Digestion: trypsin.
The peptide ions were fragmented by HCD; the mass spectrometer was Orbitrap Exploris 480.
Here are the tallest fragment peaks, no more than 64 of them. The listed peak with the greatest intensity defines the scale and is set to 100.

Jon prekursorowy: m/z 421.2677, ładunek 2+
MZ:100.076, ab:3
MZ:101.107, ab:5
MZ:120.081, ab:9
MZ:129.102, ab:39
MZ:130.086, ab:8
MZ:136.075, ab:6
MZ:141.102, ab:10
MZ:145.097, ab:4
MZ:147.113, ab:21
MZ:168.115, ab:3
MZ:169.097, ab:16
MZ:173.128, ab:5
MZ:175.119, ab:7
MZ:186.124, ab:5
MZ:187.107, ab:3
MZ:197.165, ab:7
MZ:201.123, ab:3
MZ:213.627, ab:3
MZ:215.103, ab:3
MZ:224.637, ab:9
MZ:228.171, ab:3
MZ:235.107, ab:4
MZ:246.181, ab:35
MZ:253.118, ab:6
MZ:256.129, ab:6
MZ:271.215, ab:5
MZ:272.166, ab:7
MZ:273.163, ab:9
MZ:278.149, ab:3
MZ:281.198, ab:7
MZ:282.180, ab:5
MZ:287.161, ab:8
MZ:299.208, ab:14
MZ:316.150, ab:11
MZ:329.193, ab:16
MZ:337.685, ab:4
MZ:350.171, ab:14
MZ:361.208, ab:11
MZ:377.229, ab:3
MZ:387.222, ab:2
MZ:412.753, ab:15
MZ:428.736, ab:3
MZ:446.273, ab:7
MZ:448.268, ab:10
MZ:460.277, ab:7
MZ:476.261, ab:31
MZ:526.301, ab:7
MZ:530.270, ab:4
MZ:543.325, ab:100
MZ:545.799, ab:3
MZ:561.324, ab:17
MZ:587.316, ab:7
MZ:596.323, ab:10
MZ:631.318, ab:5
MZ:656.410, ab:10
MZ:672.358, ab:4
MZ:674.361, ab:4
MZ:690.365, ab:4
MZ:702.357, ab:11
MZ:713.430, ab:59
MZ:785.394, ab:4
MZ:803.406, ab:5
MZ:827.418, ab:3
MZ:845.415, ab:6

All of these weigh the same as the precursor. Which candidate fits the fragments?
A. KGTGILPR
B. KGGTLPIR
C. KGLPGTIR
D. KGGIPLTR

C, sequence KGLPGTIR. Tally of matched b and y ions: 4 for A, 4 for B, 8 for C and 4 for D.

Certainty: 0.99
Peak identities: 175.119 -> y1, 446.273 -> y4, 543.325 -> y5, 272.166 -> y5(2+), 656.410 -> y6, 713.430 -> y7, 186.124 -> b2, 299.208 -> b3, 526.301 -> y5-17, 168.115 -> b2-18, 169.097 -> b2-17, 281.198 -> b3-18, 282.180 -> b3-17, 101.107 -> a1, 271.215 -> a3, 412.753 -> precursor-17(2+), 256.129 -> int. PGT